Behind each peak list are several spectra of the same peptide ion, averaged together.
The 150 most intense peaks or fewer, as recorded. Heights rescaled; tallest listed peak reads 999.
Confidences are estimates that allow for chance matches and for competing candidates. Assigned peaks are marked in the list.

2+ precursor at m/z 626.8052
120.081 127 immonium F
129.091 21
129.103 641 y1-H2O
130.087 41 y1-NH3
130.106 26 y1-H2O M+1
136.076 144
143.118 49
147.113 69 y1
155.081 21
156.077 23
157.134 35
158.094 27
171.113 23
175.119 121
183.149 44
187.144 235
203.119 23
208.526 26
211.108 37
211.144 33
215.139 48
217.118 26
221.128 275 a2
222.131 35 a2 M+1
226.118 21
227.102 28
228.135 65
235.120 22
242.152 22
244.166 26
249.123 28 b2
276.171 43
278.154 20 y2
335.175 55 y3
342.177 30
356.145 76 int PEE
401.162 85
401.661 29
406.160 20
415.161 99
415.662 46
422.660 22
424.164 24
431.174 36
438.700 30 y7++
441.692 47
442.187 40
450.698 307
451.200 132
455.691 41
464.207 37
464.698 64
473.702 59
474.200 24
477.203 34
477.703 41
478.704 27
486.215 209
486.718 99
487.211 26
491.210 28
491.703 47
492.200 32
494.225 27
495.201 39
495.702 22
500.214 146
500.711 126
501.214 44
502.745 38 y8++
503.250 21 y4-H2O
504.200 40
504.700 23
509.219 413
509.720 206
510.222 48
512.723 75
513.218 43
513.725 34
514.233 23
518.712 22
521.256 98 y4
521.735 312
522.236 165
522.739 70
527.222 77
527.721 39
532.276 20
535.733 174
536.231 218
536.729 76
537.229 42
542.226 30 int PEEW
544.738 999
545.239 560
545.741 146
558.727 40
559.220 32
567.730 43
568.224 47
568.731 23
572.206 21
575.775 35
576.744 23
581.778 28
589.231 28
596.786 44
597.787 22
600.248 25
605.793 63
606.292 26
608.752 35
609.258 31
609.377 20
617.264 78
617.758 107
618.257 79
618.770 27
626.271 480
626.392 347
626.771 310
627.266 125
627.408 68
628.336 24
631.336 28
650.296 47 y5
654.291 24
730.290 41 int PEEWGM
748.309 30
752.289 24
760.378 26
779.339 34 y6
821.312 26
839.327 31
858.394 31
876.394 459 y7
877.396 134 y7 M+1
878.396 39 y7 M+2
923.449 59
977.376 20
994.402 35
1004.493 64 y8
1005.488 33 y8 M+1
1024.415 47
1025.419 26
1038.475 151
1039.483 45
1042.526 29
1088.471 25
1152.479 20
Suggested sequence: TFKPEEWGMK
Probability correct: 0.99
PTMs: none
Theoretical neutral mass: 1251.5958 Da
Intensity explained: 20%
Backbone bonds with an ion: 8 of 9
Protein's organism: Escherichia coli

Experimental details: The sample was taken from Escherichia coli. Fragmentation type: HCD.